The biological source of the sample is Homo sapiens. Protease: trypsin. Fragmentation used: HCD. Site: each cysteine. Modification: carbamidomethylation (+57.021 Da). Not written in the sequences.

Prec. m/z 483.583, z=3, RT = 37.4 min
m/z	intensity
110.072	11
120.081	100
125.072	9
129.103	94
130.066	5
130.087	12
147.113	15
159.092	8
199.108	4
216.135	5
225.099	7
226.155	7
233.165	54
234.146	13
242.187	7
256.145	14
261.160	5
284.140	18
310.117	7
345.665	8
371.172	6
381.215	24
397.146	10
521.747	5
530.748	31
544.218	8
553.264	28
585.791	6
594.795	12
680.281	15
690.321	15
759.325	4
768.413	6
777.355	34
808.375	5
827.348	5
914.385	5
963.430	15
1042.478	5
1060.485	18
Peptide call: FLKPWSHGN(+0.98)FSK
Match probability: 99%
Runners-up: nothing close
Modified residues: deamidation on N9
Calculated mass: 1447.7248 Da
Intensity explained: 92%
Backbone bonds with an ion: 9 of 11
Source protein: T-cell surface glycoprotein CD1e, membrane-associated (CD1E, P15812)
Location: 76-87
Protein's organism: Homo sapiens
Peaks accounted for:
110.072,Imm-H
120.081,Imm-F
129.103,y(1)-H2O
130.087,y(1)-NH3
147.113,y(1)
159.092,Imm-W
216.135,y(2)-H2O
225.099,internal SH
226.155,internal KP
233.165,a(2)
234.146,y(2)
242.187,internal LK
256.145,internal PW-CO
261.160,b(2)
284.140,internal PW
310.117,internal HGN(+0.98)
345.665,y(6)++
371.172,internal PWS
381.215,y(3)
397.146,internal SHGN(+0.98)
521.747,y(9)-H2O++
530.748,y(9)++
553.264,y(5)
585.791,y(10)-H2O++
594.795,y(10)++
680.281,internal PWSHGN(+0.98)
690.321,y(6)
777.355,y(7)
963.430,y(8)
1042.478,y(9)-H2O
1060.485,y(9)